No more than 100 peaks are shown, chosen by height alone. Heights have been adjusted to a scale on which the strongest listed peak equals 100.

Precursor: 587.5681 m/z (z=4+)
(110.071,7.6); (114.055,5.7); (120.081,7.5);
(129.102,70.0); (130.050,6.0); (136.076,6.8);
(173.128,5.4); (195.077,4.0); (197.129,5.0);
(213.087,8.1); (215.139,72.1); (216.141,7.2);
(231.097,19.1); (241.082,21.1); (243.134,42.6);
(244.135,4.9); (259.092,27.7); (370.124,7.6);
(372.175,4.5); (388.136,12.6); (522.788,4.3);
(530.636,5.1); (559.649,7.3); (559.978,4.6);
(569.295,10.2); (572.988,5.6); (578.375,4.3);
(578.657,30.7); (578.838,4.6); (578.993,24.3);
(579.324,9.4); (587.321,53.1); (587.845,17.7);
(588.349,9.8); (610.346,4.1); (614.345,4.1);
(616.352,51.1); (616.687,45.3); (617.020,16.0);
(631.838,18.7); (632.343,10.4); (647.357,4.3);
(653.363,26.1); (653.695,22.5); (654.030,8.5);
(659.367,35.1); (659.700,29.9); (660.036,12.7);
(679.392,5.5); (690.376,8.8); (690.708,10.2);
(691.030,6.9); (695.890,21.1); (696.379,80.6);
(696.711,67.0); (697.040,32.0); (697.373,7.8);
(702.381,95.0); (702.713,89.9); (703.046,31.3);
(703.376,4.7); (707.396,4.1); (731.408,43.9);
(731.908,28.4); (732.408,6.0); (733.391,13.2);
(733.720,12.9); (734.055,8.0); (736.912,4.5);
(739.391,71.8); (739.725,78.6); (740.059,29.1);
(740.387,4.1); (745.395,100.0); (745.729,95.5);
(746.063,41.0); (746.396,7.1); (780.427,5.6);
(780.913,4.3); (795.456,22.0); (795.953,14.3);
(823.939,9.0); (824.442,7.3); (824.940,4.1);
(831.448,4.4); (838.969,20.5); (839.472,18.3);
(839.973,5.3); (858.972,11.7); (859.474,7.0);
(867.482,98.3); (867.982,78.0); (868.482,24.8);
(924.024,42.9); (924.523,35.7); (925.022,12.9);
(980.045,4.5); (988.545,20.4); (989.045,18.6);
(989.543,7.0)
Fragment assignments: immonium F (120.081), a2+ (215.139), a2+ M+1 (216.141), int EE-CO (231.097), int EE-H2O (241.082), b2+ (243.134), b2+ M+1 (244.135), int EE (259.092), int EEE-H2O (370.124), b3+ (372.175), int EEE (388.136), y9++ (522.788), y14+++ (530.636), y15+++ (559.649), y15+++ M+1 (559.978), y16+++ (578.657), y16+++ M+1 (578.993), y16+++ M+2 (579.324), y17+++ (616.352), y17+++ M+1 (616.687), y17+++ M+2 (617.020), y11++ (631.838), y11++ M+1 (632.343), y18+++ (659.367), y18+++ M+1 (659.700), y18+++ M+2 (660.036), y12++ (695.890), y19+++ (702.381), y19+++ M+1 (702.713), y19+++ M+2 (703.046), y19+++ M+3 (703.376), y13++ (731.408), y13++ M+1 (731.908), y13++ M+2 (732.408), y20+++ (745.395), y20+++ M+1 (745.729), y20+++ M+2 (746.063), y20+++ M+3 (746.396), y14++ (795.456), y14++ M+1 (795.953), y7+ (831.448), y15++ (838.969), y15++ M+1 (839.472), y15++ M+2 (839.973), y16-NH3++ (858.972), y16-NH3++ M+1 (859.474), y16++ (867.482), y16++ M+1 (867.982), y16++ M+2 (868.482), y17++ (924.024), y17++ M+1 (924.523), y17++ M+2 (925.022), y18++ (988.545), y18++ M+1 (989.045), y18++ M+2 (989.543)
Peptide matches:
1) IEEELGSKAKFAGRNFRNPLA - 0.99
Chemical formula: C104H167N31O31; Precursor error: -0.5 ppm; Bonds covered: 12 of 20; Protein's organism: Homo sapiens; Measured neutral mass: 2346.243 Da; Stretches of unproven order: F11-A12, G13-R14, N15-A21

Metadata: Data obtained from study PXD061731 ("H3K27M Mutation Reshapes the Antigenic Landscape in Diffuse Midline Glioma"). Sample: Homo sapiens. Cell pellets lysed in CHAPS buffer; HLA-I complexes immunoprecipitated with W6/32 on magnetic protein A beads; acid elution, C18 cleanup, stepwise acetonitrile fractions pooled into three pools; nanoLC C18 90-min gradient, Orbitrap Exploris 480 DDA, HCD. Conditions of this sample: strain: BT245; material: cells; genotype: H3K27M knockout (mutant H3F3A allele disrupted); health: diffuse midline glioma, H3K27-altered; treatment: untreated; medium: tumour stem medium; extract: HLA class I immunoprecipitation (W6/32). Which protease was used? None; the peptides were measured undigested. Instrument: Orbitrap Exploris 480, HCD.